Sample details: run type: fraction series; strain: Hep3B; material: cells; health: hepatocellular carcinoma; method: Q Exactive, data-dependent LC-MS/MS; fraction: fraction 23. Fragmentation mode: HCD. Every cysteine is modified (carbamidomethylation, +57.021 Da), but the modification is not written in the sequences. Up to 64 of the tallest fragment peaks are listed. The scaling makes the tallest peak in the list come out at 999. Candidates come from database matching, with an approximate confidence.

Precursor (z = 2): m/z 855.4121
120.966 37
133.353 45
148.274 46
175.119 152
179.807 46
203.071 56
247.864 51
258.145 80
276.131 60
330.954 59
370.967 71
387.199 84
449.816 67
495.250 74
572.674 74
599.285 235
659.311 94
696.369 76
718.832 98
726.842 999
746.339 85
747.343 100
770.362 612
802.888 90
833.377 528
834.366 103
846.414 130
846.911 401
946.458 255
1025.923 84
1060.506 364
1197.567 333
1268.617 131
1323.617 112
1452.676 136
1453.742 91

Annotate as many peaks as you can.
y1+ (175.119); b3+ (258.145); y3+ (387.199); b6-H2O+ (495.250); y12++ (599.285); y7+ (659.311); y15++ (726.842); y8+ (746.339); b8-NH3+ (747.343); y16++ (770.362); y9+ (833.377); p-H2O++ (846.414); p-NH3++ (846.911); y10+ (946.458); y11+ (1060.506); y12+ (1197.567); y13+ (1268.617); b15+ (1323.617); y15+ (1452.676)

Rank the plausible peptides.
VASPSAHNISSSGGAPDR
Confidence in the match: 99%

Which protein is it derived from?
Serine/threonine-protein kinase MARK2 (MARK2, Q7KZI7), residues 567 to 584.

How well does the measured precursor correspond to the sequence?
Calc. m/z 855.4137, error -1.9 ppm.

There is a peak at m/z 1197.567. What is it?
m/z: 1197.567 | Ion: y12+ | Description: the last 12 residues (HNISSSGGAPDR), charge 1+

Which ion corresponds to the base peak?
The peak at m/z 726.842 is y15++: the last 15 residues (PSAHNISSSGGAPDR), charge 2+.